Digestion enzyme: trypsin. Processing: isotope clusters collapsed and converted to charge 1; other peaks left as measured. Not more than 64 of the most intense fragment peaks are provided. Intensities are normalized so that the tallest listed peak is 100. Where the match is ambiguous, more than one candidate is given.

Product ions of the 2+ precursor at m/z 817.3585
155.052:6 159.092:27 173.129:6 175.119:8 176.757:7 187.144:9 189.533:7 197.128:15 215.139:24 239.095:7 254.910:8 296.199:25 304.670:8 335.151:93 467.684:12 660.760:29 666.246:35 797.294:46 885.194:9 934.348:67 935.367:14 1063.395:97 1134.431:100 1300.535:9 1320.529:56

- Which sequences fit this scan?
  1) LTVWAEHMSEDC(cam)R (very high)

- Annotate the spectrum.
  y1 at 175.119, y2 at 335.151, y5 at 666.246, y6 at 797.294, y7 at 934.348, y7^2+ at 467.684, y8 at 1063.395, y9 at 1134.431, y10 at 1320.529, y10^2+ at 660.760, b2 at 215.139, b2-H2O at 197.128, b3-H2O at 296.199, a2 at 187.144, W immonium at 159.092

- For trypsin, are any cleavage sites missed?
  The peptide contains none.

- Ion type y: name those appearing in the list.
  y1, y2, y5, y6, y7, y8, y9 and y10.